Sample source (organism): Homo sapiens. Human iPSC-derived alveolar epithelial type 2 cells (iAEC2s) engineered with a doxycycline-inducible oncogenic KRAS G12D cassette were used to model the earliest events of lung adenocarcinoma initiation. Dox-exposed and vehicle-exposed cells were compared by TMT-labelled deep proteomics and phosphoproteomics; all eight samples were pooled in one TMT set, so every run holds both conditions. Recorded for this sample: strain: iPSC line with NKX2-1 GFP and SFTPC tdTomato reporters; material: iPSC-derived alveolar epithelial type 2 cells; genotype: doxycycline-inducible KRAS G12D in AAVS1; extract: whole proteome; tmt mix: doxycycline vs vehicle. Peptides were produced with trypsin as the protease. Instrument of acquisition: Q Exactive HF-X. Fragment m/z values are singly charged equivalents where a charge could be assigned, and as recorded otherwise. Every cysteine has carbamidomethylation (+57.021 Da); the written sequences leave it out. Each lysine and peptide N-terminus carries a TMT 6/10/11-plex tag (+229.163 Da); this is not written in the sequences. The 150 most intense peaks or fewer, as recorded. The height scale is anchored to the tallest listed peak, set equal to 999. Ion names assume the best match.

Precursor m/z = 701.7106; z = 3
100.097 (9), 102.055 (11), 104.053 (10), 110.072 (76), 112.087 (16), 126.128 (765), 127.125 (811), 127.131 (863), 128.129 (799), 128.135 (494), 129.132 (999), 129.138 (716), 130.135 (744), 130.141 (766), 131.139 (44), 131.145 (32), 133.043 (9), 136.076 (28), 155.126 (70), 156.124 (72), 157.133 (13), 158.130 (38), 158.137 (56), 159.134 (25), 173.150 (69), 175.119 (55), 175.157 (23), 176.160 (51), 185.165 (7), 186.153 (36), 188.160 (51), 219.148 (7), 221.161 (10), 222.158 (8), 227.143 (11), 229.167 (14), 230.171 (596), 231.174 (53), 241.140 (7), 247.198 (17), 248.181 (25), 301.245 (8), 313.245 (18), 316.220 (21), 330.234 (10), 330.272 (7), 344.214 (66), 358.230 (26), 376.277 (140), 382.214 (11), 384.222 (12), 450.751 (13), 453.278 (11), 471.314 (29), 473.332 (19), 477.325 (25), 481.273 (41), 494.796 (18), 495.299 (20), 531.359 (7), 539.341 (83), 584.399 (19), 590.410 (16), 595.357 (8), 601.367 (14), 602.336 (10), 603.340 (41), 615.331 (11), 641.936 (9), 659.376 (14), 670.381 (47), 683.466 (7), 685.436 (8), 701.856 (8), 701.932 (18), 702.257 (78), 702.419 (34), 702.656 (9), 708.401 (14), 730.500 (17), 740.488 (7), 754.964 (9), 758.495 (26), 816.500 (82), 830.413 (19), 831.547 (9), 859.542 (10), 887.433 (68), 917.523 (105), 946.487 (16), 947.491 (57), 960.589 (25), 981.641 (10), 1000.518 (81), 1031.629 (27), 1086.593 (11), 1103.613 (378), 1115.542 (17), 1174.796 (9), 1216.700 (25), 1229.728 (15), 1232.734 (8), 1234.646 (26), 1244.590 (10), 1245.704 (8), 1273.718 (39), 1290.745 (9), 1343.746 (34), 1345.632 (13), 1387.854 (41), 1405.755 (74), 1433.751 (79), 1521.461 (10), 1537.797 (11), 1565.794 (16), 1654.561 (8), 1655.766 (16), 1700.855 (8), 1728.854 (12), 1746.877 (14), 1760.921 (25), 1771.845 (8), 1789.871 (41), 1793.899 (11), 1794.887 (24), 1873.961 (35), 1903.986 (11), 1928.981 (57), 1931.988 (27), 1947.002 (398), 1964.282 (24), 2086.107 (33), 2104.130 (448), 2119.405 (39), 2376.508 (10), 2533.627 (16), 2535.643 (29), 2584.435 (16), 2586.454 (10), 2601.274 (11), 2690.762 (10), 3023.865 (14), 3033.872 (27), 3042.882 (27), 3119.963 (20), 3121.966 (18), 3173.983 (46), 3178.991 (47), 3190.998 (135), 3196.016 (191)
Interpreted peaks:
376.277,y_1
539.341,y_2
670.381,y_3
830.413,y_4
887.433,y_5
1000.518,y_6
1115.542,y_7
1244.590,y_8
1345.632,y_9
344.214,b_1
758.495,b_3
859.542,b_4
494.796,b_5^2+
1103.613,b_6
1216.700,b_7
1273.718,b_8
1433.751,b_9
740.488,b_3-18
1086.593,b_6-17
316.220,a_1
730.500,a_3
831.547,a_4
1405.755,a_9
102.055,Imm-E
104.053,Imm-M
133.043,Imm-C(cam)
136.076,Imm-Y
230.171,intact tag
126.128,tag reporter
127.125,tag reporter
127.131,tag reporter
128.129,tag reporter
128.135,tag reporter
129.132,tag reporter
129.138,tag reporter
130.135,tag reporter
130.141,tag reporter
131.139,tag reporter
131.145,tag reporter
231.174,intact tag M+1
495.299,b_5^2+ M+1
Top hit: NGKTEDLGCMYK - 99%
Formula: C82[13C]12H154N19[15N]3O27S2 | Calculated mass: 2102.1109 Da | Cleavages seen: 10 of 11 | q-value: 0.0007 | Source protein: Cullin-3 (CUL3, Q13618) | Residues: 290-301 | Organism: Homo sapiens | Observed mass: 2102.110 Da | Order not shown by the fragments: G2-K3